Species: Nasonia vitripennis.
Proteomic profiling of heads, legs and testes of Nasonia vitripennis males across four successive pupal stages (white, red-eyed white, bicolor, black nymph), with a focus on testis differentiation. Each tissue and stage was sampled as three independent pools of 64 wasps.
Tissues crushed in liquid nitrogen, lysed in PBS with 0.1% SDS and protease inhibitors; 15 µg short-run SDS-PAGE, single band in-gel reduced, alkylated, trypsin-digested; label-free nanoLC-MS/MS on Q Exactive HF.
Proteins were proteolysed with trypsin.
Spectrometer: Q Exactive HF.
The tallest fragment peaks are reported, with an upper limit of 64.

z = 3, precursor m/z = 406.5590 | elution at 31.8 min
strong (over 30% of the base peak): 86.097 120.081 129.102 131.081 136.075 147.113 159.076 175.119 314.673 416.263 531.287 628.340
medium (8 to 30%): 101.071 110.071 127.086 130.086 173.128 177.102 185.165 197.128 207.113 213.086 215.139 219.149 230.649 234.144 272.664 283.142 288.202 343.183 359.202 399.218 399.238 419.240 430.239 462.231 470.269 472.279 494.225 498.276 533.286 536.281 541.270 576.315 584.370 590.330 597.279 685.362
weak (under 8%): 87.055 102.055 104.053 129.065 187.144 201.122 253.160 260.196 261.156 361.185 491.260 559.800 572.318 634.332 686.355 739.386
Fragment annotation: y1 175.119, y2 288.202, y3 416.263, y4 531.287, y5 628.340, y5++ 314.673, y6 685.362, y6++ 343.183, y10++ 559.800, b6 590.330, y3-NH3 399.238, b6-H2O 572.318, int(TG-CO) 131.081, int(TG) 159.076, int(PD) 213.086, imm. L/I 86.097, imm. Q 101.071, imm. F 120.081
Possible sequences:
1. VKGFTGPDQLR, high
PTMs: none; Elemental formula: C54H88N16O16; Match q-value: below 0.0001; Protein match: Malate dehydrogenase (A0A7M7Q803); Protein positions: 80-90; Residues whose order the peaks leave open: K2-T5